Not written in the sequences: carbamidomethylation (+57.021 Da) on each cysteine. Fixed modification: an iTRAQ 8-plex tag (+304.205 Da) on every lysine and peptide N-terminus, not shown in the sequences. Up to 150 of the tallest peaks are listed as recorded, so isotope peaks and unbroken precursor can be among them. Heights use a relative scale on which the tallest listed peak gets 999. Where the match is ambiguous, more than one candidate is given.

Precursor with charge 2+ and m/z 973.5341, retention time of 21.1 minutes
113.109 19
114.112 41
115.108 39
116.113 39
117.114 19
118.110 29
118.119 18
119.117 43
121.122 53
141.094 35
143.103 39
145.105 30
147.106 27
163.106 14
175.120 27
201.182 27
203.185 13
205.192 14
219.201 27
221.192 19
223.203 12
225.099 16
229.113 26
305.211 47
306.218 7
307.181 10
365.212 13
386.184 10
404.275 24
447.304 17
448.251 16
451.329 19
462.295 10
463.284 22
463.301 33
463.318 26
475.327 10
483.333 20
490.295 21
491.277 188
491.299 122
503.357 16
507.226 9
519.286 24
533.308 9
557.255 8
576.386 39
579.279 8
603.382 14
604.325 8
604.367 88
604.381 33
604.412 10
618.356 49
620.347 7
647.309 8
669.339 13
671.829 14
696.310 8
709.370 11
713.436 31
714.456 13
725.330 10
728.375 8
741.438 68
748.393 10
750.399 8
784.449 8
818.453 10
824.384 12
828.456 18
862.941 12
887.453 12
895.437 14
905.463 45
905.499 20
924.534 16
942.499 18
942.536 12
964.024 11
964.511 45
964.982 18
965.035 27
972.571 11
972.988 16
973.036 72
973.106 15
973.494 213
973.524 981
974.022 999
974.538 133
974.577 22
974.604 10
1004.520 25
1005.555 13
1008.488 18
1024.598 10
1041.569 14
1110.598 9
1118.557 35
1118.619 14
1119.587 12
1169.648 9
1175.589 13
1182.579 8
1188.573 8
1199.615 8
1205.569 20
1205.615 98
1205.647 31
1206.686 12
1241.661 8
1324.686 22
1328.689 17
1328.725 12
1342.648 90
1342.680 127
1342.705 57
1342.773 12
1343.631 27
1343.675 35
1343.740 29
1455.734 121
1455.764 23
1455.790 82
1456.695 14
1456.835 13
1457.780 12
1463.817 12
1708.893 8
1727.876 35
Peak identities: tag reporter (113.11) | tag reporter (114.11) | tag reporter (115.11) | tag reporter (116.11) | tag reporter (117.11) | tag reporter (118.11) | tag reporter (118.12) | tag reporter (119.12) | tag reporter (121.12) | y1 (175.12) | cleaved tag (305.21) | cleaved tag 13C (306.22) | y4 (448.25) | a1 (463.30) | b1 (491.30) | y5 (519.29) | a2 (576.39) | b2 (604.38) | y6 (618.36) | y13^2+ (671.83) | a3 (713.44) | y14^2+ (728.38) | b3 (741.44) | b4 (828.46) | y9-H2O (887.45) | y9 (905.46) | b5 (942.50) | prec-H2O^2+ (964.51) | prec^2+ (973.52) | prec^2+ 13C (974.02) | y10 (1004.52) | b6 (1041.57) | b7-H2O (1110.60) | y11 (1118.56) | y12-NH3 (1188.57) | y12 (1205.62) | y13-H2O (1324.69) | b9 (1328.69) | y13 (1342.68) | y14 (1455.76)
Proposed sequence: WIHSNVSAEVASSVR
Conf.: 0.99
Intensity explained: 59%; Backbone bonds with an ion: 10 of 14; Precursor neutral mass: 1945.054 Da

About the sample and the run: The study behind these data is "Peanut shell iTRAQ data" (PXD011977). Source species: Arachis hypogaea. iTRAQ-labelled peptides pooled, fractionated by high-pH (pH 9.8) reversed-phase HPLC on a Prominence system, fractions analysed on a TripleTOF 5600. Recorded for this sample: run type: fraction series; material: shell; extract: high-pH reversed-phase peptide fraction; itraq channels: mixed treatment conditions. Digestion of the proteins employed trypsin. These spectra were measured on TripleTOF 5600.